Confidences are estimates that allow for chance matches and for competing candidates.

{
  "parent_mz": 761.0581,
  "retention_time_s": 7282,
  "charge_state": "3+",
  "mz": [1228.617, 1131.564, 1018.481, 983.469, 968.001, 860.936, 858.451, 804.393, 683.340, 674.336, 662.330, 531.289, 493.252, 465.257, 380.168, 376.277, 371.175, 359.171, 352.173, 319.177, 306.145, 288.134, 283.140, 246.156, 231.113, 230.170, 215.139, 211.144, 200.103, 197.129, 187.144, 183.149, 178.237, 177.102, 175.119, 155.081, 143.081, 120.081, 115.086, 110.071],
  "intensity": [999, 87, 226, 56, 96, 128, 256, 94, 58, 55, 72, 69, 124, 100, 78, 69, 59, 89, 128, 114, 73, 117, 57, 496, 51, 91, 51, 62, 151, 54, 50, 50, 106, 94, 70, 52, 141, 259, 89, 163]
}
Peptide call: AAGFTILGANHPIC(cam)PVMLGDAR (almost certain, 99%)
Theoretical neutral mass: 2280.1507 Da | Matched intensity: 78% | Backbone bonds with an ion: 14 of 21 | From protein: Aminotransferase class I/classII large domain-containing protein (GCAT, A0ABI8A3Y7) | Protein's organism: Felis catus | Precursor neutral mass: 2280.152 Da
Ion assignments: y11 at 1228.617, y2 at 246.156, imm(F) at 120.081, y8 at 858.451, y9 at 1018.481, imm(H) at 110.071, b3 at 200.103, b2 at 143.081, y16++ at 860.936, internal-GFT-H2O at 288.134, y18++ at 968.001, y15++ at 804.393, a2 at 115.086, y10 at 1131.564, internal-GANH at 380.168, internal-GFT at 306.145, y6 at 662.330, y1 at 175.119, y5 at 531.289, internal-PI at 211.144, internal-PIC(cam) at 371.175, y12++ at 683.340, y12-H2O++ at 674.336, internal-PV at 197.129, internal-TI at 215.139, internal-PI-CO at 183.149, internal-TI-CO at 187.144

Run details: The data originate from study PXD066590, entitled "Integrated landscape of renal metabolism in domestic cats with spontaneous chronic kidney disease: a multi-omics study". Source species: Felis catus. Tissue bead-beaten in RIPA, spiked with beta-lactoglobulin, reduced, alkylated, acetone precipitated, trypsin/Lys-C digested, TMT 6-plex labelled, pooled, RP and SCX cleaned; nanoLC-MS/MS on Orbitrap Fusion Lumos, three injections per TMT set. Experimental condition: material: kidney medulla. The enzyme used for digestion was trypsin. Mass spectrometer used: Orbitrap Fusion Lumos.